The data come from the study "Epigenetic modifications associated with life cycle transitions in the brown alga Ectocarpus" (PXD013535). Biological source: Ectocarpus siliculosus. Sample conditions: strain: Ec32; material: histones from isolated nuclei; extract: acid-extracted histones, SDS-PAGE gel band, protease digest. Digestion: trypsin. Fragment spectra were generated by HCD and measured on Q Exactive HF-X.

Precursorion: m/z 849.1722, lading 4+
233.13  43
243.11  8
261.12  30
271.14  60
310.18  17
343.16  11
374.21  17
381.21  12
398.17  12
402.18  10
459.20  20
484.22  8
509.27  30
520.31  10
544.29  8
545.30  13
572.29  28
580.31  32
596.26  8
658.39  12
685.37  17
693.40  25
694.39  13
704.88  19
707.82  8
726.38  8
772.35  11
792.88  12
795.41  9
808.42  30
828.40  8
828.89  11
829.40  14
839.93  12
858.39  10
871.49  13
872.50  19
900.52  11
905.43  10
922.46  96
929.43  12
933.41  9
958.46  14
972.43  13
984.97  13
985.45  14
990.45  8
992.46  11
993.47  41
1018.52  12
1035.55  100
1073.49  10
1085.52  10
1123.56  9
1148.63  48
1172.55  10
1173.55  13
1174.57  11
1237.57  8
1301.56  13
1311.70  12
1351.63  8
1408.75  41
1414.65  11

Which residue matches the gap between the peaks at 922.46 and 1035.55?
The interval measures 113.09 and matches leucine or isoleucine (L/I), residue mass 113.08.

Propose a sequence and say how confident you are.
AAQMGILAM[Oxidation]M[Oxidation]VHEQLSNQPYIINDLAGAAYK
Reliability: near certain
Runners-up: n/a

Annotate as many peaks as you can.
1035.55 = y10, 922.46 = y9, 271.14 = b3, 1148.63 = y11, 233.13 = int(PY-CO), 1408.75 = y13, 993.47 = b18++, 580.31 = y6, 509.27 = y5, 261.12 = int(PY), 808.42 = y8, 572.29 = b6, 693.40 = y7, 459.20 = b5, 704.88 = y13++, 685.37 = b7, 374.21 = int(PYI), 310.18 = y2, 829.40 = b15++ iso1, 381.21 = y3, 929.43 = b17++, 1311.70 = y12, 1018.52 = y10-NH3, 828.89 = b15++, 343.16 = int(IND), 905.43 = y9-NH3, 402.18 = b4, 243.11 = int(NQ), 544.29 = a6

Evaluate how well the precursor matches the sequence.
The error is +0.9 ppm, given a calculated m/z of 849.1715.